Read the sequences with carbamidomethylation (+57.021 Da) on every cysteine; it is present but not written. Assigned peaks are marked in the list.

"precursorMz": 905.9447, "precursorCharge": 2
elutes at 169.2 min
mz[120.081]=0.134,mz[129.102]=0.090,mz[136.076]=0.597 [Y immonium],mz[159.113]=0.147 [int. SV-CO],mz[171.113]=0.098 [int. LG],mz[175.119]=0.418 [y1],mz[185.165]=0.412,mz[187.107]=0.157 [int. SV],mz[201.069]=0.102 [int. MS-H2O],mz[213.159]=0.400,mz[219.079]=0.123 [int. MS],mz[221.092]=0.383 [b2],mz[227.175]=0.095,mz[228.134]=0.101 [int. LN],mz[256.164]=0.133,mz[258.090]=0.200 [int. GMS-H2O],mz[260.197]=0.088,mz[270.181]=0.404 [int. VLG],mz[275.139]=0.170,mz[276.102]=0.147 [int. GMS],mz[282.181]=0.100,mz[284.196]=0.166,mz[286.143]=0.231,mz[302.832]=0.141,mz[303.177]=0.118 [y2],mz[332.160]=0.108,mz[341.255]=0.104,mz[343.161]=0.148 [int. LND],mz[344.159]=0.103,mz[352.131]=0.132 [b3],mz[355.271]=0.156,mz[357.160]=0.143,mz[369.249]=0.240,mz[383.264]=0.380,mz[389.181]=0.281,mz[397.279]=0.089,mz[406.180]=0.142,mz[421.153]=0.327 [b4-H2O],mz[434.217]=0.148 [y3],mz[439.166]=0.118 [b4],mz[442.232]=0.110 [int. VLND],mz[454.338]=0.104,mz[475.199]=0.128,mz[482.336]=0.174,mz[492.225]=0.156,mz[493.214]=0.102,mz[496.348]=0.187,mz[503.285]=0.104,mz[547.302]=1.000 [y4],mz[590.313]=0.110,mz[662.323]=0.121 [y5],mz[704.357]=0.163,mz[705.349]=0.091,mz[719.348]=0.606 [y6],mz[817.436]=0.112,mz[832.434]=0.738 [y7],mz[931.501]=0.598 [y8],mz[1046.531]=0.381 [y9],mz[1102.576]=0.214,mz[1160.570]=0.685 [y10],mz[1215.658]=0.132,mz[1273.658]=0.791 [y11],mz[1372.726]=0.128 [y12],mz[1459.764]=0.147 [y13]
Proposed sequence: YGMSVLNDVLGDLMQR - near certain, 99%
Modifications: none; Source protein: Trigger factor (tig, B4EU52); Position in protein: 58-73; Protein's organism: Proteus mirabilis
Looks chimeric with: VIVGLLLGEVINSNELK, charge 2, m/z 905.54; its peaks: 213.159 b2 | 260.197 y2 | 369.249 b4 | 482.336 b5 | 503.285 y4 | 590.313 y5 | 704.357 y6 | 817.436 y7 | 1102.576 y10 | 1215.658 y11

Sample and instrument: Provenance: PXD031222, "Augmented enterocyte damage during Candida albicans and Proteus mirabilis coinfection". Species listed for the study: Candida albicans and Proteus mirabilis HI4320. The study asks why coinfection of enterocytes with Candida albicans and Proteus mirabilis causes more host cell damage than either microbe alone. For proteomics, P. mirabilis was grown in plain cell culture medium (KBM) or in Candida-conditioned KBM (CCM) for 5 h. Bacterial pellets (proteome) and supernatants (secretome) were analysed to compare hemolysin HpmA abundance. Recorded for this sample: strain: HI4320; medium: KBM cell culture medium; treatment: none (unconditioned medium); time: 5 h. For digestion, trypsin was used. Instrument of acquisition: Q Exactive HF.